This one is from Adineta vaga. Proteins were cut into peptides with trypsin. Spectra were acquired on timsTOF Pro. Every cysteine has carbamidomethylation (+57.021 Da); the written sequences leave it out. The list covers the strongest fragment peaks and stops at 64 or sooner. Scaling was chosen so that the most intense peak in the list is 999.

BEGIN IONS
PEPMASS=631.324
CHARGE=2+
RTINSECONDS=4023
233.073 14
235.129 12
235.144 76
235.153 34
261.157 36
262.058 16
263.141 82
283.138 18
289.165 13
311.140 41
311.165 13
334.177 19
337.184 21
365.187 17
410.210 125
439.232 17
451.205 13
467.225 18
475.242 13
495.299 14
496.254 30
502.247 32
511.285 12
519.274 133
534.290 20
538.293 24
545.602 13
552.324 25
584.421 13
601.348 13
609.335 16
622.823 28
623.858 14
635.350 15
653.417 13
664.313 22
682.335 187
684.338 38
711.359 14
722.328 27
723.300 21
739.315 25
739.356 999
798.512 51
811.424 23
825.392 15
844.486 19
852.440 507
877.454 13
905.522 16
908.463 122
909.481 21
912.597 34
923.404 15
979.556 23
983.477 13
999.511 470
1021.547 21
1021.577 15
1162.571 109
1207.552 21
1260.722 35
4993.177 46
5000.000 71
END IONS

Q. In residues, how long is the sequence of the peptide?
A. Length: 10 residues.

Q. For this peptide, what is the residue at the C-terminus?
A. Arginine (R).

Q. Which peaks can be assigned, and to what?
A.
- y2, 289.17
- y4, 519.27
- y5, 682.34
- y6, 739.36
- y7, 852.44
- y8, 999.51
- y9, 1162.57
- b2, 263.14
- b3, 410.21
- y4-NH3, 502.25
- y6-NH3, 722.33
- a2, 235.14
- int. YF, 311.14
- int. LGY, 334.18
- int. GYMV, 451.21

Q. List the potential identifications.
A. VYFLGYMVNR, probability 0.99